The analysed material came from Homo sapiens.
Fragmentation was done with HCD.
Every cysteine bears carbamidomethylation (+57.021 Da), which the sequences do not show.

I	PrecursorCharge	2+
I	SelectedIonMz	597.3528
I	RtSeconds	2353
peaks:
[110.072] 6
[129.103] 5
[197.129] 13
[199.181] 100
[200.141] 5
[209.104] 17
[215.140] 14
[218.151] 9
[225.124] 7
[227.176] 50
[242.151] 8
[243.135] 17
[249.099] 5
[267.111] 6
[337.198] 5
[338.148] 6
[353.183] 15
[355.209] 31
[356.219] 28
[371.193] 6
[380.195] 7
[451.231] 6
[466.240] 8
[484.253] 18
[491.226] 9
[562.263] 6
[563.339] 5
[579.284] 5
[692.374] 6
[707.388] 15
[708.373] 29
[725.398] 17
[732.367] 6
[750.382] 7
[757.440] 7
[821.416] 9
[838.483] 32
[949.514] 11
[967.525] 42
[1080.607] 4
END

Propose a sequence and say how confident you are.
- LLEIQLEHAK (prob. 0.99)

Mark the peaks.
199.181 → a2
227.176 → b2
967.525 → y8
838.483 → y7
355.209 → y3
708.373 → y6-NH3
356.219 → b3
484.253 → y4
725.398 → y6
243.135 → int LE
209.104 → int HA
707.388 → y6-H2O
353.183 → int EIQ-H2O
215.140 → int LE-CO
949.514 → y8-H2O
218.151 → y2
466.240 → y4-H2O
242.151 → int IQ
225.124 → int LE-H2O
380.195 → int LEH
371.193 → int EIQ
338.148 → int EHA
267.111 → int EH
110.072 → imm H
451.231 → int LEHA
249.099 → int EH-H2O
200.141 → y2-H2O
337.198 → y3-H2O
129.103 → y1-H2O
1080.607 → y9